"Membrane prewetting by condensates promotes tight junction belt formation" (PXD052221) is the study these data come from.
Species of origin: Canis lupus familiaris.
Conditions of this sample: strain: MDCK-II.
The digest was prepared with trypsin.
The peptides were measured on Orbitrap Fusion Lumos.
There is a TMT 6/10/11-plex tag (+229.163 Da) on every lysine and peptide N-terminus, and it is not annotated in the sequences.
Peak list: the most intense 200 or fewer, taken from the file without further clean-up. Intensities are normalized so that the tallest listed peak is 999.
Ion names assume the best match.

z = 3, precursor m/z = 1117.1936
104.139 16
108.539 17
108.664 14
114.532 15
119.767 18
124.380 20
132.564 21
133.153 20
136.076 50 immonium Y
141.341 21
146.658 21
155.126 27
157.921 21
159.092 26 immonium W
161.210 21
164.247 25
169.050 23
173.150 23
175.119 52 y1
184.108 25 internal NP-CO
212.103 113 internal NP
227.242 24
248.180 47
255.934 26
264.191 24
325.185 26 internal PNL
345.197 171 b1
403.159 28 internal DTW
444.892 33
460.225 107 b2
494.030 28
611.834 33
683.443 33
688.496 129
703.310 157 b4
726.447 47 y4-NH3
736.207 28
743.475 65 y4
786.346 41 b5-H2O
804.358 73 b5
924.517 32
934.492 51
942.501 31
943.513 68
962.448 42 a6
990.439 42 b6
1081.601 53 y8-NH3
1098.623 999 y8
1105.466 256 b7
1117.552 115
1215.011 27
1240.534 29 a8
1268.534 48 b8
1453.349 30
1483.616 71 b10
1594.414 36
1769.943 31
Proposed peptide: N[+0.9840]DQDTWDYTNPNLSGQGDPGSNPNKR, probability 0.90
PTMs: deamidation on N1
Formula: C135[13C]8H215N39[15N]2O52
Calculated mass: 3348.5649 Da
Share of listed intensity explained: 69%
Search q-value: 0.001
From protein: Heteroous nuclear ribonucleoprotein L (HNRNPL, A0A8C0S671)
Taxon: Canis lupus
Order not fixed by the main ion series: Q3-D4, T9-N10, P11-D18, P19-N22, P23-K25